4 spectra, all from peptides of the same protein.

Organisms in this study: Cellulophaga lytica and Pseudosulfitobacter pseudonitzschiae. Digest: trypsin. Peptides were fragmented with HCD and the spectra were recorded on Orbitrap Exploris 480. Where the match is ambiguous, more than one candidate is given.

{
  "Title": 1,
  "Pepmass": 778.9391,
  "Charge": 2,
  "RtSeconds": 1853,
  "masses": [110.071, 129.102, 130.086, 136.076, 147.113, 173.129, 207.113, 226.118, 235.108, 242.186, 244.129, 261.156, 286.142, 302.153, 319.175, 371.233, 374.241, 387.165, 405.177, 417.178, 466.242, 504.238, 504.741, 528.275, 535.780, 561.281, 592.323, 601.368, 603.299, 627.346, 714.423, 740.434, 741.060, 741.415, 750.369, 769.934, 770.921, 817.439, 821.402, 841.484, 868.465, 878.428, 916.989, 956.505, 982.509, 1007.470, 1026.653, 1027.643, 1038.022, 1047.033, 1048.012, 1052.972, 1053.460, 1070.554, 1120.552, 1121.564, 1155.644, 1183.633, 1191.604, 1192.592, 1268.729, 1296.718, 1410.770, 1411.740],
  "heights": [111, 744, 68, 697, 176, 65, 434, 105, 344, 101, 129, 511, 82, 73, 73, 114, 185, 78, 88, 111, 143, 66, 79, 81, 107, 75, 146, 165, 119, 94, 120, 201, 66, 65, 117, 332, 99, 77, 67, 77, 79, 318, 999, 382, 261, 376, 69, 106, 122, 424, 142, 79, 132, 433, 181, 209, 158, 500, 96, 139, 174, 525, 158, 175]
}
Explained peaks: 147.113 y1+ +K, 261.156 y2+ +N, 374.241 y3+ +L, 601.368 y5+ +NL, 817.439 y7+ +TD, 714.423 y12++, 528.275 b4+, 627.346 b5+ +V, 740.434 b6+ +L, 841.484 b7+ +T, 956.505 b8+ +D, 1070.554 b9+ +N, 535.780 b9++, 1183.633 b10+ +L, 592.323 b10++, 1296.718 b11+ +L, 1410.770 b12+ +N, 129.102 y1-H2O+, 130.086 y1-NH3+, 244.129 y2-NH3+, 1155.644 a10+, 1268.729 a11+, 769.934 prec-H2O++
Candidate peptides: {"ERLEVLTDNLLNK": 0.98}

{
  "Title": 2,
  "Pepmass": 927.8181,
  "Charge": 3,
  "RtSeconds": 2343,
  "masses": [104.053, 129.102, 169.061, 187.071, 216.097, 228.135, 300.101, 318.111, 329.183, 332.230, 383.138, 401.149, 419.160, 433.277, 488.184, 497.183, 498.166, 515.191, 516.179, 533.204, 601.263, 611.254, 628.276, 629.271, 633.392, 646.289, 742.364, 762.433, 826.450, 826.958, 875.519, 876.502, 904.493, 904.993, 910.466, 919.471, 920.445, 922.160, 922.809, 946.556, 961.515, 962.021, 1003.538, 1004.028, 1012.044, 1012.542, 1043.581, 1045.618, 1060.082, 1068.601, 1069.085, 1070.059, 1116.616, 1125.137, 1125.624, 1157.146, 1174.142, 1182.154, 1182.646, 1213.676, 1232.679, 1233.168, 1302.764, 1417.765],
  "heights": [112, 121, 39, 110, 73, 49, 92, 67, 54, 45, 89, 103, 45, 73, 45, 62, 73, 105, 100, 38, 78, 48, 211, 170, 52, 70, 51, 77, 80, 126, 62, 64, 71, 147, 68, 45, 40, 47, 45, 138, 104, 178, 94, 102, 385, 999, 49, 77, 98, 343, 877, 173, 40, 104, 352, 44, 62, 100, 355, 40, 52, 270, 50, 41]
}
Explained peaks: 332.230 y3+ +GKK, 433.277 y4+ +T, 633.392 y6+ +TV, 762.433 y7+ +E, 875.519 y8+ +L, 946.556 y9+ +A, 1045.618 y10+ +V, 1302.764 y12+ +KE, 826.450 y15++ +SFD, 904.493 y17++ +GV, 961.515 y18++ +N, 1012.044 y19++ +T, 1125.137 y21++ +LI, 1182.154 y22++ +N, 1232.679 y23++ +T, 187.071 b2+ +EG, 318.111 b3+ +M, 419.160 b4+ +T, 533.204 b5+ +N, 646.289 b6+ +L, 129.102 y1-H2O+, 1003.538 y19-NH3++, 1060.082 y20-NH3++, 1116.616 y21-NH3++, 169.061 b2-H2O+, 300.101 b3-H2O+, 401.149 b4-H2O+, 515.191 b5-H2O+, 516.179 b5-NH3+, 628.276 b6-H2O+, 629.271 b6-NH3+, 216.097 int. TN, 228.135 int. NL, 329.183 int. TNL, 104.053 immonium M, 826.958 y15++ isotope, 904.993 y17++ isotope, 962.021 y18++ isotope
Candidate peptides: {"EGMTNLITNGVSFDKEVALETVTGKK": 0.99}

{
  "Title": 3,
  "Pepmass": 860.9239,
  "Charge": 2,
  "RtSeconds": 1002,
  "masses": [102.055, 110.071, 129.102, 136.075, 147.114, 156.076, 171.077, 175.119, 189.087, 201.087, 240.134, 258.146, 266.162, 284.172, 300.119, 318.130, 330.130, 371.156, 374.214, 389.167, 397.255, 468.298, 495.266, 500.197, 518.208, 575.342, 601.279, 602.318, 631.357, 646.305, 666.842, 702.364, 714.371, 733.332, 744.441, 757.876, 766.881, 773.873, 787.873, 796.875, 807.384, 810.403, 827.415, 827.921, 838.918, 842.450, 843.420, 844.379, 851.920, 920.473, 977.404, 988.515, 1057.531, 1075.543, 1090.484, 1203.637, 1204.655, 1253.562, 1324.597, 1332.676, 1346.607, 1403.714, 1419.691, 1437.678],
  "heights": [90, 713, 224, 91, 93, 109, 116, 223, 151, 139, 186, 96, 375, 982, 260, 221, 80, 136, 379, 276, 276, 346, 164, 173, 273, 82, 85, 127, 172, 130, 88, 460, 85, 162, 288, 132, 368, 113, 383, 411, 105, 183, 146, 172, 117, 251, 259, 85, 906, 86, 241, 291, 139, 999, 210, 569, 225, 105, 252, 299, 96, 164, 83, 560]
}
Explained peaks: 147.114 y1+ +K, 284.172 y2+ +H, 397.255 y3+ +L, 468.298 y4+ +A, 631.357 y5+ +Y, 744.441 y6+ +L, 988.515 y8+ +ED, 1075.543 y9+ +S, 1203.637 y10+ +K, 602.318 y10++, 1332.676 y11+ +E, 666.842 y11++, 1403.714 y12+ +A, 702.364 y12++, 766.881 y13++ +E, 810.403 y14++ +S, 189.087 b2+ +TS, 318.130 b3+ +E, 389.167 b4+ +A, 518.208 b5+ +E, 646.305 b6+ +K, 733.332 b7+ +S, 977.404 b9+ +ED, 1090.484 b10+ +L, 1253.562 b11+ +Y, 1324.597 b12+ +A, 1437.678 b13+ +L, 787.873 b14++ +H, 129.102 y1-H2O+, 266.162 y2-H2O+, 842.450 y7-NH3+, 1057.531 y9-H2O+, 757.876 y13-H2O++, 171.077 b2-H2O+, 300.119 b3-H2O+, 371.156 b4-H2O+, 500.197 b5-H2O+, 844.379 b8-H2O+, 851.920 prec-H2O++, 201.087 int. EA, 240.134 int. EK-H2O, 258.146 int. EK, 330.130 int. EAE, 102.055 immonium E, 110.071 immonium H, 136.075 immonium Y
Candidate peptides: {"TSEAEKSEDLYALHK": 0.99}

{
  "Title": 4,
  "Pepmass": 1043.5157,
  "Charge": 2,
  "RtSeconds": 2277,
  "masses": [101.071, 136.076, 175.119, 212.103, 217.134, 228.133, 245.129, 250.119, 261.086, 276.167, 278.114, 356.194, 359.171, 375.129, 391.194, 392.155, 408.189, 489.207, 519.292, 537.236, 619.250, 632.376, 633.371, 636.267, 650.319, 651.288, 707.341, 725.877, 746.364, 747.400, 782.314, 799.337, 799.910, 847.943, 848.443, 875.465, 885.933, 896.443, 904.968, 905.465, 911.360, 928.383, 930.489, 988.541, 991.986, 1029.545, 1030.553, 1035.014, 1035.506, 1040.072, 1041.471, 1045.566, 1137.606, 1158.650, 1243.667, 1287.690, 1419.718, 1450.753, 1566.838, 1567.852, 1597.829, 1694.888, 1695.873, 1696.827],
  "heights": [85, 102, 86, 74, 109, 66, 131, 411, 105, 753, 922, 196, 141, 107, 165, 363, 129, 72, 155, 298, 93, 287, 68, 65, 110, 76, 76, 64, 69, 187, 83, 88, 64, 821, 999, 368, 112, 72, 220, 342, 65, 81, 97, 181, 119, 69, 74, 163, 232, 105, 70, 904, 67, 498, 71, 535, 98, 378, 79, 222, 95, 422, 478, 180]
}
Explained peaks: 175.119 y1+ +R, 276.167 y2+ +T, 391.194 y3+ +D, 519.292 y4+ +K, 632.376 y5+ +I, 747.400 y6+ +D, 875.465 y7+ +Q, 988.541 y8+ +I, 1045.566 y9+ +G, 1158.650 y10+ +L, 1287.690 y11+ +E, 1450.753 y12+ +Y, 725.877 y12++, 1597.829 y13+ +F, 1694.888 y14+ +P, 847.943 y14++, 904.968 y15++ +N, 278.114 b2+ +NY, 392.155 b3+ +N, 489.207 b4+ +P, 636.267 b5+ +F, 799.337 b6+ +Y, 928.383 b7+ +E, 1041.471 b8+ +L, 896.443 y15-NH3++, 261.086 b2-NH3+, 375.129 b3-NH3+, 619.250 b5-NH3+, 782.314 b6-NH3+, 911.360 b7-NH3+, 250.119 a2+, 1035.014 prec-NH3++, 212.103 int. NP, 217.134 int. PF-CO, 245.129 int. PF, 359.171 int. NPF, 408.189 int. PFY, 537.236 int. PFYE, 650.319 int. PFYEL, 707.341 int. PFYELG, 101.071 immonium Q, 136.076 immonium Y, 848.443 y14++ isotope, 905.465 y15++ isotope
Candidate peptides: {"NYNPFYELGIQDIKDTR": 0.99}

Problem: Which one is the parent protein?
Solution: histidine kinase (Celly_3194, F0REJ6, Cellulophaga lytica).

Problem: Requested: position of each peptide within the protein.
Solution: EGMTNLITNGVSFDKEVALETVTGKK (74-99), NYNPFYELGIQDIKDTR (213-229), TSEAEKSEDLYALHK (474-488), ERLEVLTDNLLNK (532-544).

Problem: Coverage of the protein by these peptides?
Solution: 71 of 764 residues; coverage 9%.